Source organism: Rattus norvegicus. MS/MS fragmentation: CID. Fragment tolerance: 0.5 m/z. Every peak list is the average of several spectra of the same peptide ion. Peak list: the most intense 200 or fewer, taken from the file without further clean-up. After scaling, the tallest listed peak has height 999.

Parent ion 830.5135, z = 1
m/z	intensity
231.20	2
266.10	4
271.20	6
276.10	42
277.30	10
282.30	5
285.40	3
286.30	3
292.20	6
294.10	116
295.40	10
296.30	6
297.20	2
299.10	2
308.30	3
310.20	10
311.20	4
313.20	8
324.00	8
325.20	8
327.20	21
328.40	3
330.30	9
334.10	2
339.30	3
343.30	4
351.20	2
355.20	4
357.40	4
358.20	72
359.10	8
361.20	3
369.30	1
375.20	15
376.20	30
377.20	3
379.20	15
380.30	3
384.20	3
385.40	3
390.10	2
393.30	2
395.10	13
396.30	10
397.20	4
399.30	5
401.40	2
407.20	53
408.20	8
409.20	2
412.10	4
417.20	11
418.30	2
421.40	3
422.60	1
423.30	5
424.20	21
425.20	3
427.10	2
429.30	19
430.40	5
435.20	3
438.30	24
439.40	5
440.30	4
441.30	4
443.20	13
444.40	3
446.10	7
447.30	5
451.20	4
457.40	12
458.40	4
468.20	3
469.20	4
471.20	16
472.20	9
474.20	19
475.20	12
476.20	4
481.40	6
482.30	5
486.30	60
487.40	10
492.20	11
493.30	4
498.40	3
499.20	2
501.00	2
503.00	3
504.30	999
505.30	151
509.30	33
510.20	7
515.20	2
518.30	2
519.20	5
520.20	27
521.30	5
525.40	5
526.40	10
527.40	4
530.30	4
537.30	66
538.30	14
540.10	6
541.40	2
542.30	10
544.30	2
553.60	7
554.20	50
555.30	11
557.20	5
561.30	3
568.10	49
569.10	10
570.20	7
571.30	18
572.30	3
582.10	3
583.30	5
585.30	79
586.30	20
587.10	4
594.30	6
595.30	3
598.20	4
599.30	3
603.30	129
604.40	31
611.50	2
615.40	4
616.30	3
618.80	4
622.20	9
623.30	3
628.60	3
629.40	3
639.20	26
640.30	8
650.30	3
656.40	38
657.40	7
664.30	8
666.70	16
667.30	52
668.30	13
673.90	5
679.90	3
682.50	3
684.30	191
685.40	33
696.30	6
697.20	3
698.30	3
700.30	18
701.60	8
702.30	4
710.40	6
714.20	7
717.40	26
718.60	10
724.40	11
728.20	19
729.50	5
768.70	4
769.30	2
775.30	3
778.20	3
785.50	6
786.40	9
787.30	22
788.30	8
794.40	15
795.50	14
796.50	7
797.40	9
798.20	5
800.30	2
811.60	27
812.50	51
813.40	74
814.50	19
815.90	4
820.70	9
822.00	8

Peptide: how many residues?
7 residues in total.

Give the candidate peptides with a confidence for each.
1) INVPIFK	0.99

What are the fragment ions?
y2: 294.10
y4: 504.30
y5: 603.30
y6: 717.40
b6: 684.30
y4 iso1: 505.30
y5 iso1: 604.40
b6 iso1: 685.40
y6 iso1: 718.60